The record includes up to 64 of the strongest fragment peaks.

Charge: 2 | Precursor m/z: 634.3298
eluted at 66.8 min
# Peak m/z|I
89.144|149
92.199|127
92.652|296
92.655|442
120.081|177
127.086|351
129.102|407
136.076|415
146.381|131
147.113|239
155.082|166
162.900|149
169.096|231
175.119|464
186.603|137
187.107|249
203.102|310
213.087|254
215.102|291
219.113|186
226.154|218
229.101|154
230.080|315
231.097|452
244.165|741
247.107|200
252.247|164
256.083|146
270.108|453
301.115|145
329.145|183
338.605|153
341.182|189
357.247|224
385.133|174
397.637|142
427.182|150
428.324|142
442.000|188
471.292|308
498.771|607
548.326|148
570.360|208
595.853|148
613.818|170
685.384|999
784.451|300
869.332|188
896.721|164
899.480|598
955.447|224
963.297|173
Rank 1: VDGPDVDVNLPK [very strong]
PTMs: none
Mass error: -0.4 ppm
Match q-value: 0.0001
Protein match: AHNAK nucleoprotein (AHNAK, A0A671VWS5)
Protein positions: 4942-4953
Taxon: Sparus aurata
Order taken from the database: V1-D2
Peak identities:
| m/z | ion |
|---|---|
| 147.113 | y_1 |
| 244.165 | y_2 |
| 357.247 | y_3 |
| 471.292 | y_4 |
| 570.360 | y_5 |
| 685.384 | y_6 |
| 784.451 | y_7 |
| 899.480 | y_8 |
| 498.771 | y_9(2+) |
| 215.102 | b_2 |
| 129.102 | y_1-H2O |
| 226.154 | y_2-H2O |
| 187.107 | a_2 |
| 270.108 | int. DGP |
| 329.145 | int. DVN |
| 385.133 | int. DGPD |
| 427.182 | int. PDVD |

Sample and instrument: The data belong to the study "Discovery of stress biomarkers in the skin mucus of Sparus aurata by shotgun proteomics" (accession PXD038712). Source species: Sparus aurata. Conditions of this sample: material: skin mucus; treatment: hypoxia. Digestion of the proteins employed trypsin. The spectra were recorded on Q Exactive.